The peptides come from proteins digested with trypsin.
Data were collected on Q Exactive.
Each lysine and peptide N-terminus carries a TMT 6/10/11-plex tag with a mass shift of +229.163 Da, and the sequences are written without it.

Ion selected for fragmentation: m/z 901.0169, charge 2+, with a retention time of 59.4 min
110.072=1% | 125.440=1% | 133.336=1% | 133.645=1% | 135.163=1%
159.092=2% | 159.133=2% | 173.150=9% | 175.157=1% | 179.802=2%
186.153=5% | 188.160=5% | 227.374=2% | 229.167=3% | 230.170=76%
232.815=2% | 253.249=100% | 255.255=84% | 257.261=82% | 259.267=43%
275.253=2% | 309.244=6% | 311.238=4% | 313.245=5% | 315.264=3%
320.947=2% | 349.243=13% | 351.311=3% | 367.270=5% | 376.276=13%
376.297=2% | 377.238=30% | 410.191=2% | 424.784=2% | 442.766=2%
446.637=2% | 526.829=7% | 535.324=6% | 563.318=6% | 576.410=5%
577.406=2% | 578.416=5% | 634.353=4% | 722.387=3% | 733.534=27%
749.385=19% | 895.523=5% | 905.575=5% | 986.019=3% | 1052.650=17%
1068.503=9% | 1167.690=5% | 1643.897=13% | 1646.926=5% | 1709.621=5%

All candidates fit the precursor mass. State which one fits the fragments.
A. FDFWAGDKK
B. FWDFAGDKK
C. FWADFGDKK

It's C: FWADFGDKK.

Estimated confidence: 0.99
Fragment annotation: 230.170 [tag ion], 377.238 [b1], 733.534 [y2], 749.385 [b4], 1052.650 [y5], 376.276 [y1], 349.243 [a1], 1068.503 [b7], 526.829 [y5²⁺], 563.318 [b2], 535.324 [a2], 905.575 [y4], 634.353 [b3], 159.092 [imm(W)]